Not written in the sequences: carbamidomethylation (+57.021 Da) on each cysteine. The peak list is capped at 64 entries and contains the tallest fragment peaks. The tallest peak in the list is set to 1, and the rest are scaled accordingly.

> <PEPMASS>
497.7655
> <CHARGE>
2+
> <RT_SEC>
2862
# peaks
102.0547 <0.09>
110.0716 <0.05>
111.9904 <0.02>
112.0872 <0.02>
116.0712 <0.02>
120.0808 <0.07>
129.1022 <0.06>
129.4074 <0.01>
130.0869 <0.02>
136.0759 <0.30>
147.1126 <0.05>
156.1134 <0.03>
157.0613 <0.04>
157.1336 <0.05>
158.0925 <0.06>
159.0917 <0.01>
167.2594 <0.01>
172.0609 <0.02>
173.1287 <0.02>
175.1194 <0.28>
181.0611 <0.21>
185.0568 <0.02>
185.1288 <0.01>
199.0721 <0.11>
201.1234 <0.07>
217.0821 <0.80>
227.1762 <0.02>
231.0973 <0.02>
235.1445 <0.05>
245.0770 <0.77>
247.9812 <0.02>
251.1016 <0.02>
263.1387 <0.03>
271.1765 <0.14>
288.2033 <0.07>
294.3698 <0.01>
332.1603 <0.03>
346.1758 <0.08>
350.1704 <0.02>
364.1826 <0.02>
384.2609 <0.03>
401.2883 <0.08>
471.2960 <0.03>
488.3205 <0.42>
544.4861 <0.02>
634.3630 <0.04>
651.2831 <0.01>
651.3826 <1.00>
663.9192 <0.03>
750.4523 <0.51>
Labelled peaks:
175.1194 → y1+ +R
288.2033 → y2+ +L
401.2883 → y3+ +L
488.3205 → y4+ +S
651.3826 → y5+ +Y
750.4523 → y6+ +V
245.0770 → b2+ +DE
158.0925 → y1-NH3+
271.1765 → y2-NH3+
384.2609 → y3-NH3+
471.2960 → y4-NH3+
634.3630 → y5-NH3+
217.0821 → a2+
173.1287 → internal-SL-CO
201.1234 → internal-SL
227.1762 → internal-LL
235.1445 → internal-VY-CO
251.1016 → internal-YS
263.1387 → internal-VY
332.1603 → internal-VYS-H2O
350.1704 → internal-VYS
102.0547 → imm(E)
112.0872 → imm(R-NH3)
136.0759 → imm(Y)
Proposed peptides:
  DEVYSLLR (99%)
PTMs: none; Calculated monoisotopic mass: 993.5131 Da; Precursor mass error: +3.4 ppm; Share of listed intensity explained: 83%; Bond coverage: 6 of 7; Measured neutral mass: 993.516 Da; Order not fixed by the main ion series: D1-E2

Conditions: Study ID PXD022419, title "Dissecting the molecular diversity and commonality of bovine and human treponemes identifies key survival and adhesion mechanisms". Enzymatic digestion was performed using trypsin. For these measurements the instrument was Q Exactive.